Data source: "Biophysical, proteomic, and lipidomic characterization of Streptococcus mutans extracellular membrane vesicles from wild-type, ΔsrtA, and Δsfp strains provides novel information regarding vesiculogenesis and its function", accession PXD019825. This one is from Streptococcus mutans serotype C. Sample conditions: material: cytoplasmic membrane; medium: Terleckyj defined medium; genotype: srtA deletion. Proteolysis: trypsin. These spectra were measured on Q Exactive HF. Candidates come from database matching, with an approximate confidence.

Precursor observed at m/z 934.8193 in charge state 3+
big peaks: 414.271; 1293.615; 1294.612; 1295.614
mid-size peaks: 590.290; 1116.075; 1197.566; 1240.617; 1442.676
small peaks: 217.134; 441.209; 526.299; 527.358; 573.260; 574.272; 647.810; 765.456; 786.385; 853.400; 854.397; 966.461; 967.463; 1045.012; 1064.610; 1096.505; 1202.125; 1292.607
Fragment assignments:
414.271 → y4
527.358 → y5
765.456 → y7
1064.610 → y9
1116.075 → y21²⁺
441.209 → b6-H2O
Possible identities:
  VASGSGIGSAAQHSQSLEAWLTHIPGIK	0.60